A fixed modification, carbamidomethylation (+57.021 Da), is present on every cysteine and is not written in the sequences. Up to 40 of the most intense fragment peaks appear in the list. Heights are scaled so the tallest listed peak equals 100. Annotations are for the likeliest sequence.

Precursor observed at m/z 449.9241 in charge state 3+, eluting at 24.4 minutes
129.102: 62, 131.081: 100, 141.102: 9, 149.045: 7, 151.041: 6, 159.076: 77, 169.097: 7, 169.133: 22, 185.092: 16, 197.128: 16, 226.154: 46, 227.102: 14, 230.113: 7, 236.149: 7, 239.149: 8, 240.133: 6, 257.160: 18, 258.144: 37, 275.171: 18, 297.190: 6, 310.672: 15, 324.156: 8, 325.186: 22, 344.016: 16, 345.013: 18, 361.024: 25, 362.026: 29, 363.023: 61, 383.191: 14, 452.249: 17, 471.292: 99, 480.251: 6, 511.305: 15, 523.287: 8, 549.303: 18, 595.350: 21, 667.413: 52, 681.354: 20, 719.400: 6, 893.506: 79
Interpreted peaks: a(2) = 131.081 | y(4) = 471.292 | y(8) = 893.506 | b(2) = 159.076 | y(1)-18 = 129.102 | y(6) = 667.413 | PK internal = 226.154 | y(2)-17 = 258.144 | PV-28 internal = 169.133 | PVQ internal = 325.186 | y(11)^2 = 595.350 | b(7) = 681.354 | y(2) = 275.171 | y(2)-18 = 257.160 | PKPEP internal = 549.303 | PKPE internal = 452.249 | PV internal = 197.128 | y(9)^2 = 511.305 | PE internal = 227.102 | AP-28 internal = 141.102 | PEP internal = 324.156 | y(4)^2 = 236.149 | b(3) = 230.113 | AP internal = 169.097 | APK internal = 297.190 | AAP internal = 240.133
Assignment: SAAPKPEPVPVQK, probability 99%
Molecular formula: C61H102N16O18
Theoretical neutral mass: 1346.7558 Da
Error: -3.9 ppm
Matched intensity: 77%
Bonds covered: 7 of 12
From protein: PDZ and LIM domain protein 5 (PDLIM5, Q96HC4)
Protein's organism: Homo sapiens
Stretches of unproven order: S1-A2, P6-E7, P8-V9, P10-V11, Q12-K13

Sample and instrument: Sample species: Homo sapiens. Fragmentation = HCD.